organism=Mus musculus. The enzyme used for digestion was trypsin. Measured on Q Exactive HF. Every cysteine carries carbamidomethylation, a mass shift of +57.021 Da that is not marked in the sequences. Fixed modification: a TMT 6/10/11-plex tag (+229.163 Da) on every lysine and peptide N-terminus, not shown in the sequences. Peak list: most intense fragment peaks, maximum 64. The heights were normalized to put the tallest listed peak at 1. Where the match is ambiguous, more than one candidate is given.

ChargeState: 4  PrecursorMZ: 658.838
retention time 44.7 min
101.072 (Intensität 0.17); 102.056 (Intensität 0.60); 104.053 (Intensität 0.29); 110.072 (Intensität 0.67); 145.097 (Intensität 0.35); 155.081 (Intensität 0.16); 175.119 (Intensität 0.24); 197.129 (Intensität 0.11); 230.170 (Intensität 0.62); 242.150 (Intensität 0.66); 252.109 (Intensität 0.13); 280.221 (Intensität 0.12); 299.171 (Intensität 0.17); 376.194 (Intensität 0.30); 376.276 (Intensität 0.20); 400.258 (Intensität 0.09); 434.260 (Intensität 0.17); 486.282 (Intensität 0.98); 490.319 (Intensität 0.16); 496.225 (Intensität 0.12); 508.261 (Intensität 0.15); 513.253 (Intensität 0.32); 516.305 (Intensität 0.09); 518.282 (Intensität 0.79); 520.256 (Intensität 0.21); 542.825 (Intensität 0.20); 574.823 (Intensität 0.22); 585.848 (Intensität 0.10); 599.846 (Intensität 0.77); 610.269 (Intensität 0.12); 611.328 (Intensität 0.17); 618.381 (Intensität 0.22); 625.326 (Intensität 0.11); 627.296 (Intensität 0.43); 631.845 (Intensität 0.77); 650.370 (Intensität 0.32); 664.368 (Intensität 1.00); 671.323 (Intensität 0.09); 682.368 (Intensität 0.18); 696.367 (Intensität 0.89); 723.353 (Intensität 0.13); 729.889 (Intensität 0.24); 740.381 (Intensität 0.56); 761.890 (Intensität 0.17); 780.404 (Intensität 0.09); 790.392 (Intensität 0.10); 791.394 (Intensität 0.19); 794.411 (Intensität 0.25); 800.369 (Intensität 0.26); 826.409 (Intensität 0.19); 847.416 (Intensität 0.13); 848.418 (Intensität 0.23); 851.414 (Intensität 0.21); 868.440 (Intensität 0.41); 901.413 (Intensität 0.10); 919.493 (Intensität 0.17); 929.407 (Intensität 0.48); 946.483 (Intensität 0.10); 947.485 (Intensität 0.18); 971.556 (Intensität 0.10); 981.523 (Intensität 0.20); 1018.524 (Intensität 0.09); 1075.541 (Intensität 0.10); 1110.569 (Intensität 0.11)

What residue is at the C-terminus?
Arginine, symbol R.

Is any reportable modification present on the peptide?
Yes, it is modified: oxidation on M2.

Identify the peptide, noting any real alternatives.
KM[+15.9949]EGDLNEMEIQLNHSNR (99%)

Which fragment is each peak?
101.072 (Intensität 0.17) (imm(Q)); 102.056 (Intensität 0.60) (imm(E)); 104.053 (Intensität 0.29) (imm(M)); 110.072 (Intensität 0.67) (imm(H)); 145.097 (Intensität 0.35) (unknown); 155.081 (Intensität 0.16) (unknown); 175.119 (Intensität 0.24) (y1); 197.129 (Intensität 0.11) (unknown); 230.170 (Intensität 0.62) (cleaved tag); 242.150 (Intensität 0.66) (IQ internal); 252.109 (Intensität 0.13) (NH internal); 280.221 (Intensität 0.12) (unknown); 299.171 (Intensität 0.17) (unknown); 376.194 (Intensität 0.30) (y3); 376.276 (Intensität 0.20) (unknown); 400.258 (Intensität 0.09) (unknown); 434.260 (Intensität 0.17) (unknown); 486.282 (Intensität 0.98) (unknown); 490.319 (Intensität 0.16) (unknown); 496.225 (Intensität 0.12) (y4-17); 508.261 (Intensität 0.15) (unknown); 513.253 (Intensität 0.32) (y4); 516.305 (Intensität 0.09) (unknown); 518.282 (Intensität 0.79) (b5^2); 520.256 (Intensität 0.21) (unknown); 542.825 (Intensität 0.20) (unknown); 574.823 (Intensität 0.22) (b6^2); 585.848 (Intensität 0.10) (unknown); 599.846 (Intensität 0.77) (unknown); 610.269 (Intensität 0.12) (y5-17); 611.328 (Intensität 0.17) (unknown); 618.381 (Intensität 0.22) (unknown); 625.326 (Intensität 0.11) (unknown); 627.296 (Intensität 0.43) (y5); 631.845 (Intensität 0.77) (b7^2); 650.370 (Intensität 0.32) (unknown); 664.368 (Intensität 1.00) (unknown); 671.323 (Intensität 0.09) (unknown); 682.368 (Intensität 0.18) (unknown); 696.367 (Intensität 0.89) (b8^2); 723.353 (Intensität 0.13) (y6-17); 729.889 (Intensität 0.24) (unknown); 740.381 (Intensität 0.56) (y6); 761.890 (Intensität 0.17) (b9^2); 780.404 (Intensität 0.09) (unknown); 790.392 (Intensität 0.10) (y13-18^2); 791.394 (Intensität 0.19) (unknown); 794.411 (Intensität 0.25) (unknown); 800.369 (Intensität 0.26) (unknown); 826.409 (Intensität 0.19) (b10^2); 847.416 (Intensität 0.13) (unknown); 848.418 (Intensität 0.23) (unknown); 851.414 (Intensität 0.21) (y7-17); 868.440 (Intensität 0.41) (y7); 901.413 (Intensität 0.10) (unknown); 919.493 (Intensität 0.17) (unknown); 929.407 (Intensität 0.48) (unknown); 946.483 (Intensität 0.10) (unknown); 947.485 (Intensität 0.18) (unknown); 971.556 (Intensität 0.10) (b5-64); 981.523 (Intensität 0.20) (y8); 1018.524 (Intensität 0.09) (b5-17); 1075.541 (Intensität 0.10) (unknown); 1110.569 (Intensität 0.11) (y9)
Apparently also in the isolation window: YDYEEVEAEGANK, charge 3, m/z 659.00; its peaks: y1 376.276, y2 490.319, b2 508.261, y4 618.381, b3 671.323, b4 800.369, b5 929.407